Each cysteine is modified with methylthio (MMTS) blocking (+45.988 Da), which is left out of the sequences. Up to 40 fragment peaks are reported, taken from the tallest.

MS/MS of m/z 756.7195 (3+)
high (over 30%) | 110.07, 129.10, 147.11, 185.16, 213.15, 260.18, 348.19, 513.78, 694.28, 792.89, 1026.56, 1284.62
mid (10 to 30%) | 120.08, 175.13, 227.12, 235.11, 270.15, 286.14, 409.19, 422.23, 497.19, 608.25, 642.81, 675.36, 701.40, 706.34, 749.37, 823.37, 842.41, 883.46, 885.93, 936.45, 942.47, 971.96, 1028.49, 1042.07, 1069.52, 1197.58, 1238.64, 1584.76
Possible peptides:
1. IVLGDSVSNVSGAADHAGSVGDLK (99%)
Molecular formula: C95H158N28O36
Share of listed intensity explained: 46%
From protein: Guided entry of tail-anchored proteins factor (CAMLG, Q90700)
Location: 82-105
Species: Gallus gallus
Peak assignments: {"imm. H": 110.07, "y1-H2O": 129.10, "y1": 147.11, "a2": 185.16, "int. LGD": 286.14, "y14(2+)": 642.81, "y7": 675.36, "y16(2+)": 749.37, "y17(2+)": 792.89, "y18(2+)": 842.41, "y9": 883.46, "y19(2+)": 885.93, "y21(2+)": 971.96, "y22(2+)": 1028.49, "y11": 1069.52, "y13": 1197.58, "y14": 1284.62, "y17": 1584.76}

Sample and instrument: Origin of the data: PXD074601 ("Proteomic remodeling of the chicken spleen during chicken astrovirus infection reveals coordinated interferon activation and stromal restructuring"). Material from Gallus gallus was analysed. Experimental condition: strain: specific-pathogen-free White Leghorn; material: spleen; time: 4 days post-infection. enzyme=trypsin. Instrument | Q Exactive.